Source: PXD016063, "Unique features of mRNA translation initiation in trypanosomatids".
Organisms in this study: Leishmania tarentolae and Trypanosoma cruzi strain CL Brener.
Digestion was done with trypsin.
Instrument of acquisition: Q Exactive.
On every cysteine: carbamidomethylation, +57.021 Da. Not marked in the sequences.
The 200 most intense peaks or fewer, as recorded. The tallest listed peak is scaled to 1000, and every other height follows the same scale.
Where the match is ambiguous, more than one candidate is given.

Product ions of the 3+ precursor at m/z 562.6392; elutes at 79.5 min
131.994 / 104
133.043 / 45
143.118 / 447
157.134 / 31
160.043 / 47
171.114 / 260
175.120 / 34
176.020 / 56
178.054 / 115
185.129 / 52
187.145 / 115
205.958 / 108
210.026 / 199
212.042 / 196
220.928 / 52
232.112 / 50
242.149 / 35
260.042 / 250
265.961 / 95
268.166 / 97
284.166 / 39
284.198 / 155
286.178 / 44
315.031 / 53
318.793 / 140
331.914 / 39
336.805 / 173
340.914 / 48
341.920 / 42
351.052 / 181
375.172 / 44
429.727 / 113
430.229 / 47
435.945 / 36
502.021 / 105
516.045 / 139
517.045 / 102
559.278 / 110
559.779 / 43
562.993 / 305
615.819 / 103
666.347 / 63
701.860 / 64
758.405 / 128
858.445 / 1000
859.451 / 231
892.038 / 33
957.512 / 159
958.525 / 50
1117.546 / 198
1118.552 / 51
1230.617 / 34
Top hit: AVLATLCVPNTNKER, 99%
Chemical formula: C71H124N22O23S | Theoretical neutral mass: 1684.8930 Da | Intensity explained: 54% | Backbone bonds with an ion: 8 of 14 | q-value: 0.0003 | Precursor neutral mass: 1684.896 Da | Residues whose order the peaks leave open: A1-V2, P9-E14
Fragment assignments: {"133.043": "immonium C(cam)", "143.118": "a2", "157.134": "int LA-CO", "171.114": "b2", "175.120": "y1", "185.129": "int LA", "268.166": "int LAT-H2O", "284.198": "b3", "286.178": "int LAT", "375.172": "int TLC", "429.727": "y7²⁺", "430.229": "y7²⁺ M+1", "559.278": "y9²⁺", "559.779": "y9²⁺ M+1", "615.819": "y10²⁺", "666.347": "y11²⁺", "701.860": "y12²⁺", "758.405": "y13²⁺", "858.445": "y7", "859.451": "y7 M+1", "957.512": "y8", "1117.546": "y9", "1118.552": "y9 M+1"}